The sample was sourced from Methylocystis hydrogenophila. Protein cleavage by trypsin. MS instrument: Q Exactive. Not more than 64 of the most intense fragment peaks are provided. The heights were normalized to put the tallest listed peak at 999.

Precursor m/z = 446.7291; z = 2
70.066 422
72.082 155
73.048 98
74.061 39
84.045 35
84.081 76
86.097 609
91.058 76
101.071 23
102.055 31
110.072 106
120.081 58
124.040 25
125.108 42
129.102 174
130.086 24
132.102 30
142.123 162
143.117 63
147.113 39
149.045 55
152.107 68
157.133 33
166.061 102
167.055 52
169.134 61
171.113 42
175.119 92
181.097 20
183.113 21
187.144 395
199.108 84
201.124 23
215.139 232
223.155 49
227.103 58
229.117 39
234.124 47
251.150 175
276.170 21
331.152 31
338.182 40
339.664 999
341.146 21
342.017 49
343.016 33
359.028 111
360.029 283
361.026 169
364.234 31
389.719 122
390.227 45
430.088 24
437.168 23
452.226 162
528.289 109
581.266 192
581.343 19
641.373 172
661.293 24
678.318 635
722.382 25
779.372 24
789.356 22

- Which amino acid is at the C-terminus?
  R, arginine.

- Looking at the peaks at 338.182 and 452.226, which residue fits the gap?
  That is a gap of 114.044, so it matches asparagine (N) (residue mass 114.043).

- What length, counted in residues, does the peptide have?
  The peptide is 7 residues long.

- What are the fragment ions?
  70.066 (Imm-P); 74.061 (Imm-T); 84.045 (Imm-E-H2O); 86.097 (Imm-L/I); 102.055 (Imm-E); 171.113 (int. TP-CO); 175.119 (y1); 181.097 (int. TP-H2O); 187.144 (a2); 199.108 (int. TP); 215.139 (b2); 227.103 (int. PE); 331.152 (y5-NH3²⁺); 338.182 (y2); 339.664 (y5²⁺); 341.146 (int. PEN); 452.226 (y3); 581.266 (y4); 661.293 (y5-NH3); 678.318 (y5); 779.372 (y6)

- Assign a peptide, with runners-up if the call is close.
  1. LTPENYR [99%]